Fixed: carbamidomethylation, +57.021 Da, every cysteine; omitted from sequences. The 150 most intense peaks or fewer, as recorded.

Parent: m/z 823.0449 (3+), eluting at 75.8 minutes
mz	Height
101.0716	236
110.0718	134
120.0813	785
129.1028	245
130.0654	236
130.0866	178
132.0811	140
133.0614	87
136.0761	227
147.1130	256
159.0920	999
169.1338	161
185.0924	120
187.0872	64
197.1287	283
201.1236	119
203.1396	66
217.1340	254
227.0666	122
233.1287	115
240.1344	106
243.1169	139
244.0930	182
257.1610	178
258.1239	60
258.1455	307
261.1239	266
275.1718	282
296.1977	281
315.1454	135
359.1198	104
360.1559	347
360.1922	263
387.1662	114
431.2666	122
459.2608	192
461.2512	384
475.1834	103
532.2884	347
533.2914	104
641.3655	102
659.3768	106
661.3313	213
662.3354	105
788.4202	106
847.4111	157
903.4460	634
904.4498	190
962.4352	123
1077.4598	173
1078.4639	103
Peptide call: YPVVSIEDPFDQDDWEAWQK - near certain
Modifications: none | Chemical formula: C114H155N25O37 | Calculated monoisotopic mass: 2466.1016 Da | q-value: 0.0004 | Peptide ends: one end was not made by the enzyme
Assignments: 101.07: Q immonium, 120.08: F immonium, 129.10: y(1)-H2O, 130.09: y(1)-NH3, 136.08: Y immonium, 147.11: y(1), 159.09: W immonium, 169.13: int. PV-CO, 197.13: int. PV, 201.12: int. SI, 233.13: a(2), 244.09: int. DQ, 257.16: y(2)-H2O, 258.12: int. AW, 258.15: y(2)-NH3, 261.12: b(2), 275.17: y(2), 296.20: int. PVV, 315.15: int. WQ, 359.12: int. DQD, 360.16: int. DPF, 360.19: b(3), 387.17: int. WEA, 431.27: a(4), 459.26: b(4), 461.25: y(3), 475.18: int. DPFD, 532.29: y(4), 533.29: y(4) isotope, 641.37: b(6)-H2O, 659.38: b(6), 661.33: y(5), 662.34: y(5) isotope, 788.42: b(7), 847.41: y(6), 903.45: b(8), 904.45: b(8) isotope, 962.44: y(7), 1077.46: y(8), 1078.46: y(8) isotope

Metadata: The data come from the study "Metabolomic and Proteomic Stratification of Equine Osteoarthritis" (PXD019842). In terms of species, the sample is from Equus caballus. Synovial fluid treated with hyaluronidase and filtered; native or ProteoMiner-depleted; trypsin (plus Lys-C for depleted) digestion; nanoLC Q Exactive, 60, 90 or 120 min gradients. Conditions of this sample: material: synovial fluid; extract: ProteoMiner depleted. Cleaved with trypsin. The instrument in this experiment was Q Exactive.